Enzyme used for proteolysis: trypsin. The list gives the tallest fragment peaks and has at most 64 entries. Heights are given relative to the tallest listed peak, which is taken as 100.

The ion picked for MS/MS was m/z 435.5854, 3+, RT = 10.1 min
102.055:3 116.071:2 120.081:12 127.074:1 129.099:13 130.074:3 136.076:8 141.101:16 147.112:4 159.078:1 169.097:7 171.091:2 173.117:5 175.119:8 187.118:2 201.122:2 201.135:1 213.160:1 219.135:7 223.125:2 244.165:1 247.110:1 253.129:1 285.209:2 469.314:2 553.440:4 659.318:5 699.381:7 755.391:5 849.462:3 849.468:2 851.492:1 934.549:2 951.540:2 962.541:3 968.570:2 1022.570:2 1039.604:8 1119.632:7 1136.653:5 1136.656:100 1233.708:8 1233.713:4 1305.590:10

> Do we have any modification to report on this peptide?
Modifications to report: none.

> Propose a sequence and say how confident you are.
APPALRPENAIR (prob. 99%)

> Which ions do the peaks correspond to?
175.119 is y1 | 699.381 is y6 | 968.570 is y8 | 1039.604 is y9 | 1136.653 is y10 | 1233.708 is y11 | 169.097 is b2 | 951.540 is y8-17 | 1022.570 is y9-17 | 1119.632 is y10-17 | 141.101 is a2 | 102.055 is imm(E)

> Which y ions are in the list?
y1, y6, y8, y9, y10 and y11.